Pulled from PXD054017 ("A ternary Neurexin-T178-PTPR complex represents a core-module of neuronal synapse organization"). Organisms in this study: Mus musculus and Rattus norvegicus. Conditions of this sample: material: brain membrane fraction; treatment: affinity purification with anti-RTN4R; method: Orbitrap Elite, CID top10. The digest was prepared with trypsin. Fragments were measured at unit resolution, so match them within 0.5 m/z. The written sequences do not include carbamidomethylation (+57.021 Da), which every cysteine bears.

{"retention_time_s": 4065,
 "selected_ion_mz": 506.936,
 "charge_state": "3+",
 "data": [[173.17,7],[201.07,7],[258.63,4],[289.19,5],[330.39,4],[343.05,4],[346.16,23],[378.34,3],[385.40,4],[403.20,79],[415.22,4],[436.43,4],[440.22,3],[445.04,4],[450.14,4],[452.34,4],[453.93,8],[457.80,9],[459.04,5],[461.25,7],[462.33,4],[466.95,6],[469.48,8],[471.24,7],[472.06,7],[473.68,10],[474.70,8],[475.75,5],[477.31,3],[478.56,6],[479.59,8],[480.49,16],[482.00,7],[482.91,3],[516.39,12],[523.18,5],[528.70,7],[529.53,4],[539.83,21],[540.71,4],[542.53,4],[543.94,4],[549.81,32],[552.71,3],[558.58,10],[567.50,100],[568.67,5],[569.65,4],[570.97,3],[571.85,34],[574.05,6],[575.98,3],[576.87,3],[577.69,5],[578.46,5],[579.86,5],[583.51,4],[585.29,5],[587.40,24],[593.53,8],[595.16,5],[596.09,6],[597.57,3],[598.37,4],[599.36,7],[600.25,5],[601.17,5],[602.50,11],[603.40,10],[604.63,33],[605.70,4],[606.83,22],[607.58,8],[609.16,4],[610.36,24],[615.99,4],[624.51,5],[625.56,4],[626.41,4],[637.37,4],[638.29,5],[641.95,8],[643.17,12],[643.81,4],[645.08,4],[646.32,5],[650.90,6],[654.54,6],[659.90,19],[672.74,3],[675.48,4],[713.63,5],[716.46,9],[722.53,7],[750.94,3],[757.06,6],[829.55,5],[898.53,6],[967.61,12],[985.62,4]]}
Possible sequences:
#1 SIAAMLELSSIGGGGR: almost certain, 99%
Calculated monoisotopic mass: 1517.7872 Da
Explained intensity: 28%
Backbone bonds with an ion: 8 of 15
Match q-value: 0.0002
Observed mass: 1517.786 Da
Order not fixed by the main ion series: S1-I2, A3-L6, E7-L8, G14-R16
What each peak is: 289.19 = y3, 346.16 = y4, 403.20 = y5, 516.39 = y6, 603.40 = y7, 659.90 = y14 2+, 587.40 = b6, 829.55 = b8, 457.80 = y10-H2O 2+, 549.81 = b11-H2O 2+, 606.83 = b13-H2O 2+, 173.17 = a2, 716.46 = b7 or y15 2+